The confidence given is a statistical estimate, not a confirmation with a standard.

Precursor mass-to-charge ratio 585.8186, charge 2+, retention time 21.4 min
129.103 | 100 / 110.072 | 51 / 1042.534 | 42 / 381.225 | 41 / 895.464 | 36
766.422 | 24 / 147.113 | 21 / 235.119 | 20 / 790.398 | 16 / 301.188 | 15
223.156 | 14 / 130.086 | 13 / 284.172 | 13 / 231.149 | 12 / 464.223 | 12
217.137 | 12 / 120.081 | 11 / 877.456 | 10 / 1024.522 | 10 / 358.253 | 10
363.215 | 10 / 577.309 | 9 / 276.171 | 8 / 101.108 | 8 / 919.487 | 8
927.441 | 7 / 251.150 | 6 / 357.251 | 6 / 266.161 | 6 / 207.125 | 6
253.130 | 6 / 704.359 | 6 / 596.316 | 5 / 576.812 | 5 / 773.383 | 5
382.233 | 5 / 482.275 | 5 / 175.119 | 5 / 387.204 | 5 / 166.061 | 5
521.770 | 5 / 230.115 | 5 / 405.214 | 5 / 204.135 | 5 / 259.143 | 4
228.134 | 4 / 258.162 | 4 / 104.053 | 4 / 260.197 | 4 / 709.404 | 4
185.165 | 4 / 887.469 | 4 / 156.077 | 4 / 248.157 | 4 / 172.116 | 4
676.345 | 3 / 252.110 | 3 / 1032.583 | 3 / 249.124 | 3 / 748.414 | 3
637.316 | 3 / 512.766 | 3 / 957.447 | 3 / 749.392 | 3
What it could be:
1. KFEGLNTPHK - 99%
Modified residues: none
Calculated mass: 1169.6193 Da
Share of listed intensity explained: 72%
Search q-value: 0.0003
Measured neutral mass: 1169.623 Da
Annotation: 129.103 (y1-H2O) | 110.072 (immonium H) | 1042.534 (y9) | 381.225 (y3) | 895.464 (y8) | 766.422 (y7) | 147.113 (y1) | 235.119 (internal PH) | 130.086 (y1-NH3) | 284.172 (y2) | 120.081 (immonium F) | 877.456 (y8-H2O) | 1024.522 (b9) | 363.215 (y3-H2O) | 577.309 (prec-NH3++) | 276.171 (b2) | 101.108 (a1) | 266.161 (y2-H2O) | 207.125 (internal PH-CO) | 596.316 (y5) | 576.812 (prec-H2O++) | 773.383 (b7-NH3) | 482.275 (y4) | 387.204 (b3-H2O) | 521.770 (y9++) | 405.214 (b3) | 259.143 (b2-NH3) | 228.134 (internal LN) | 258.162 (b2-H2O) | 709.404 (y6) | 887.469 (b8) | 748.414 (y7-H2O) | 512.766 (b9++) | 749.392 (y7-NH3)

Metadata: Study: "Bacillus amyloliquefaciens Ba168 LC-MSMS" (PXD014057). Sample: Bacillus amyloliquefaciens. Shotgun proteomic profiling of the secreted proteins of the biocontrol strain Bacillus amyloliquefaciens Ba168 to identify antimicrobial proteins active against apple blue mold (Penicillium expansum). A single culture supernatant protein sample was analysed; no comparative groups. Sample conditions: strain: Ba168 (CGMCC 6462); material: culture supernatant proteins; medium: inorganic nitrogen medium (glucose, ammonium sulfate); time: 72 h; extract: ammonium sulfate precipitate, tryptic digest. Digestion protease: trypsin. Which instrument? Q Exactive.